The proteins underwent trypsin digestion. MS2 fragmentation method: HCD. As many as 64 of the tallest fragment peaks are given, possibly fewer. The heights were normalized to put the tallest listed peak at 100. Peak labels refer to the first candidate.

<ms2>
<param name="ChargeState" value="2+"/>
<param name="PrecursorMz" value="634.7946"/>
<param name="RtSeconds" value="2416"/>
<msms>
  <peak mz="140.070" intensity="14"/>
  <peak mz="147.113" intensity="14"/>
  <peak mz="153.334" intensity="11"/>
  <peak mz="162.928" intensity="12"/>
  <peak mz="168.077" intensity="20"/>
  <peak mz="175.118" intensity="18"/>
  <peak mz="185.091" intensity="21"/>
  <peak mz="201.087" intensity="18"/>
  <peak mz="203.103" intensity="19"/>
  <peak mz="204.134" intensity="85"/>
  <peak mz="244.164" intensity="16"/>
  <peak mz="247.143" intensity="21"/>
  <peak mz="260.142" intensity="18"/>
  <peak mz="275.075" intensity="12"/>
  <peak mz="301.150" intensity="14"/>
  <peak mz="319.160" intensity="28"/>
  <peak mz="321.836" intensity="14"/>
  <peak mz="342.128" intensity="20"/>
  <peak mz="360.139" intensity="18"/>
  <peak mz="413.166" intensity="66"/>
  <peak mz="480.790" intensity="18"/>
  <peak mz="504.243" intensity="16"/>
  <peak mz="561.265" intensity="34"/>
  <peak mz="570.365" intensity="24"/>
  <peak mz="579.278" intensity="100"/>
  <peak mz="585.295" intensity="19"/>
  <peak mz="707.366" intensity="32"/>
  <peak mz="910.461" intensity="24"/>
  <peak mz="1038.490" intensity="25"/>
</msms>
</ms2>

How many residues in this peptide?
11 residues long.

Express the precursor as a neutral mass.
Applying (m/z − 1.00728) × 2 yields 1267.575 Da.

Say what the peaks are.
  147.113 y1
  201.087 internal EA
  203.103 a2
  204.134 y2
  260.142 internal MK
  301.150 y3-H2O
  319.160 y3
  342.128 b3-H2O
  360.139 b3
  413.166 b4-H2O
  504.243 internal KPYN[+0.9840]
  561.265 y10-H2O^2+
  579.278 y5
  707.366 y6
  1038.490 y9

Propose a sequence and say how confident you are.
#1 ETEAMKPYN[+0.9840]GK [99%]

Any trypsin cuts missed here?
No site was missed.